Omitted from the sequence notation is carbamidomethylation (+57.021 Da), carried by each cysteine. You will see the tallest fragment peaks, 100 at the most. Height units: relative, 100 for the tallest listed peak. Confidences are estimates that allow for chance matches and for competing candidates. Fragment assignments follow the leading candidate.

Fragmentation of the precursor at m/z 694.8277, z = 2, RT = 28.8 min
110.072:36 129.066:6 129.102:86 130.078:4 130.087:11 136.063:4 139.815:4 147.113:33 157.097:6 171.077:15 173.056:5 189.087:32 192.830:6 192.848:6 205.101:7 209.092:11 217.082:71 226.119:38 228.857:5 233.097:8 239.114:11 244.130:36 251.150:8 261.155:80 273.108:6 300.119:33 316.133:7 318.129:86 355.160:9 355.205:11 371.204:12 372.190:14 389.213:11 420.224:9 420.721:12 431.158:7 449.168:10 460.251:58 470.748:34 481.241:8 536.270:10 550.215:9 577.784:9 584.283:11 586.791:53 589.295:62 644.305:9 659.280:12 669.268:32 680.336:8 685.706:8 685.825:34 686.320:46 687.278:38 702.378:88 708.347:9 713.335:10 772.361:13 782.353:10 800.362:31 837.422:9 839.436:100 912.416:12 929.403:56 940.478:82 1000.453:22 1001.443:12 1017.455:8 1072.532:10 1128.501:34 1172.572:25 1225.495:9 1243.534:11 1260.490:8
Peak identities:
147.113 y1
261.155 y2
389.213 y3
460.251 y4
589.295 y5
702.378 y6
839.436 y7
420.224 y7²⁺
940.478 y8
470.748 y8²⁺
536.270 y9²⁺
1172.572 y10
586.791 y10²⁺
644.305 y11²⁺
217.082 b2
318.129 b3
449.168 b4
550.215 b5
687.278 b6
800.362 b7
929.403 b8
1128.501 b10
129.102 y1-H2O
130.087 y1-NH3
244.130 y2-NH3
371.204 y3-H2O
372.190 y3-NH3
577.784 y10-H2O²⁺
300.119 b3-H2O
431.158 b4-H2O
669.268 b6-H2O
782.353 b7-H2O
189.087 a2
659.280 a6
772.361 a7
685.825 parent-H2O²⁺
686.320 parent-NH3²⁺
205.101 TM-CO internal
233.097 TM internal
239.114 TH internal
251.150 HL internal
481.241 THLE internal
110.072 imm(H)
Match: TDTMTHLEAQNK - secure
Theoretical neutral mass: 1387.6402 Da; Error: +0.5 ppm; Species: Homo sapiens; Neutral mass: 1387.641 Da; Stretches of unproven order: none

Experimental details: Sample from Homo sapiens. Tandem mass spectra were obtained by HCD.